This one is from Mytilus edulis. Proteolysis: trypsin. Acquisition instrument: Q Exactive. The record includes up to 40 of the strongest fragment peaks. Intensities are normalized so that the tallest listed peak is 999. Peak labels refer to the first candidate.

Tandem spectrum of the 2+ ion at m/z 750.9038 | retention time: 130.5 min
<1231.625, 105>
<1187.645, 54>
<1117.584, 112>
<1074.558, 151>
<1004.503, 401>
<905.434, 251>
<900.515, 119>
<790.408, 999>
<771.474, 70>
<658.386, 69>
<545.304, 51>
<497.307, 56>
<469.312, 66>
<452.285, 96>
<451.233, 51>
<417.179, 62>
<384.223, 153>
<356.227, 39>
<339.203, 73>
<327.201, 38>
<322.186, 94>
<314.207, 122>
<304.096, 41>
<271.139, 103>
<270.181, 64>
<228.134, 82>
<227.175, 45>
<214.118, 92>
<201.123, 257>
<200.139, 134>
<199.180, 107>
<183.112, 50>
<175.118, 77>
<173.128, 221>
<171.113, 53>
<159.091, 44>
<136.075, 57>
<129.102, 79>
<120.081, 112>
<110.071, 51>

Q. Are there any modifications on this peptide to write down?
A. Modifications to report: none.

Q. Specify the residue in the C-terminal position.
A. That is arginine (R).

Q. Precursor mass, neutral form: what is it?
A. It is 1499.793 Da, since (m/z − 1.00728) × 2 gives that value.

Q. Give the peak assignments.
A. 120.081 (immonium F), 171.113 (b2+), 175.118 (y1+), 200.139 (internal NI-CO), 214.118 (internal VN), 228.134 (internal NI), 270.181 (b3+), 271.139 (internal GVN), 322.186 (y2+), 327.201 (internal VNI), 356.227 (a4+), 384.223 (b4+), 451.233 (y3+), 469.312 (a5+), 497.307 (b5+), 790.408 (y6+), 905.434 (y7+), 1004.503 (y8+), 1117.584 (y9+), 1231.625 (y10+)

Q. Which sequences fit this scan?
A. LGVNIVDPLEEFR
ID confidence: 99%

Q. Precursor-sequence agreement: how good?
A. Referenced to the computed m/z of 750.9065, the error is -3.6 ppm.

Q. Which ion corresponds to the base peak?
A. The ion observed at m/z 790.408 is y6+. It represents the last 6 residues (PLEEFR), charge 1+.

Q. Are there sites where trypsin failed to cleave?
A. Missed sites: 0.